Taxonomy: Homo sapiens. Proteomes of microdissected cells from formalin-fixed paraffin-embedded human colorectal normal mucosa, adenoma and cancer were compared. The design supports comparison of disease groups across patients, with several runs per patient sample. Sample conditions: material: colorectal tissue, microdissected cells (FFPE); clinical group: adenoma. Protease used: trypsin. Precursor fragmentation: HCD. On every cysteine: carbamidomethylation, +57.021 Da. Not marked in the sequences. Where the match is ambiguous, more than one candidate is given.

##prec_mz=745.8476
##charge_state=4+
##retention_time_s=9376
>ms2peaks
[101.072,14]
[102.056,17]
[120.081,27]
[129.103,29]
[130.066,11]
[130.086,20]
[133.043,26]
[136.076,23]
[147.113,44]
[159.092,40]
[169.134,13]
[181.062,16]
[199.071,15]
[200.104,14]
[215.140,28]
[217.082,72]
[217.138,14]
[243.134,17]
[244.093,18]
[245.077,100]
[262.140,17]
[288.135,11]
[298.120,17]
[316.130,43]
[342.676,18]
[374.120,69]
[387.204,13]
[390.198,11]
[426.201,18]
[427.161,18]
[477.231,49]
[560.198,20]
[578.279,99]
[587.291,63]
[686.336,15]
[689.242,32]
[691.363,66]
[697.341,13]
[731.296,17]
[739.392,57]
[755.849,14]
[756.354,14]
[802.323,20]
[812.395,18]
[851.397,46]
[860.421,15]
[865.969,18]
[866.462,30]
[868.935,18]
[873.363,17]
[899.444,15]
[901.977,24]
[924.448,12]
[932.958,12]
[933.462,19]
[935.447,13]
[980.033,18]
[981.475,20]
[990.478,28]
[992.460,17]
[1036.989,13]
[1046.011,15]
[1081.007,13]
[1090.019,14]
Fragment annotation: y1 +K 147.113, y2 +D 262.140, y3 +Q 390.198, y4 +S 477.231, y5 +T 578.279, y6 +L 691.363, y7 +C 851.397, y7²⁺ 426.201, y14²⁺ 755.849, y15²⁺ +I 812.395, y16²⁺ +L 868.935, y17²⁺ +Q 932.958, y18²⁺ +D 990.478, y20²⁺ +AQ 1090.019, b2 +DE 245.077, b3 +E 374.120, b4 +W 560.198, b5 +E 689.242, b6 +L 802.323, b7 +A 873.363, y1-H2O 129.103, y1-NH3 130.086, y16-NH3²⁺ 860.421, y17-NH3²⁺ 924.448, y18-H2O²⁺ 981.475, a2 217.082, int. AQ 200.104, int. LT 215.140, int. EL 243.134, int. QD 244.093, int. EW-CO 288.135, int. EW-H2O 298.120, int. EW 316.130, immonium Q 101.072, immonium E 102.056, immonium C(cam) 133.043, immonium W 159.092, y14²⁺+i 756.354, y17²⁺+i 933.462
Leading candidate: DEEWELAQDQLIRNSGSGTCLTSQDK (confidence 99%)
Chemical formula: C122H194N36O49S
Mass error: +3.2 ppm
Backbone bonds with an ion: 18 of 25